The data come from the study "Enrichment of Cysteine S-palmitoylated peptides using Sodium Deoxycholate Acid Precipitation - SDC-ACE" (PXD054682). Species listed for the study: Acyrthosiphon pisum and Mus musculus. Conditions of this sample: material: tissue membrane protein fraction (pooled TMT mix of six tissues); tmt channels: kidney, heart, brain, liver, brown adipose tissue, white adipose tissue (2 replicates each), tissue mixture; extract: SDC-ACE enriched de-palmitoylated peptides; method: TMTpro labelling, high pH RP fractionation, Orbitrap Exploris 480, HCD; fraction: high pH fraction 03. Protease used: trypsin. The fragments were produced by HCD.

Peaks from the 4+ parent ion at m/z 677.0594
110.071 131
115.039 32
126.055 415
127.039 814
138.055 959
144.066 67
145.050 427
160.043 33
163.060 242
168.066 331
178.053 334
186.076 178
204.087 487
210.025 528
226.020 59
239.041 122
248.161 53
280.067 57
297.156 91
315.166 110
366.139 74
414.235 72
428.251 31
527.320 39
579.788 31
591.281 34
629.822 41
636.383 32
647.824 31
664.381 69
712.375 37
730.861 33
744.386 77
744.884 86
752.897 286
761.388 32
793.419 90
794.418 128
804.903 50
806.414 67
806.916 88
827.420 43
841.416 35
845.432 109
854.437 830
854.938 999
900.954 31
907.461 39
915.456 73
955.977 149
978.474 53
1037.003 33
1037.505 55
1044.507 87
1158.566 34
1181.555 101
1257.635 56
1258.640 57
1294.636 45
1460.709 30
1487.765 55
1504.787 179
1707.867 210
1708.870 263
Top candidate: VSQVLHEGGHNVTK plus an N-glycan near 1200 Da; its composition is open (strong, 90%)
Neutral mass: 2704.208 Da
Labelled peaks: Y1++ isotope = 854.938; oxonium HexNAc fragment = 138.055; Y1++ = 854.437; oxonium HexNAc = 204.087; oxonium HexNAc-2H2O = 168.066; Y0++ = 752.897; Y1 isotope = 1708.870; Y1 = 1707.867; Y0 = 1504.787; oxonium HexNAc-H2O = 186.076; Y2++ = 955.977; imm H = 110.071; b3 = 315.166; b3-H2O = 297.156; b7 = 793.419; oxonium HexHexNAc = 366.139; b4 = 414.235; b6 = 664.381; oxonium HexNAc fragment = 144.066; b12 isotope = 1258.640; b12 = 1257.635; Y3++ isotope = 1037.505; y2 = 248.161; y9 = 978.474; b9 = 907.461; b5 = 527.320; y7 = 712.375; y8 = 841.416; b11 = 1158.566; Y3++ = 1037.003; a6 = 636.383; b11++ = 579.788; internal-SQVL = 428.251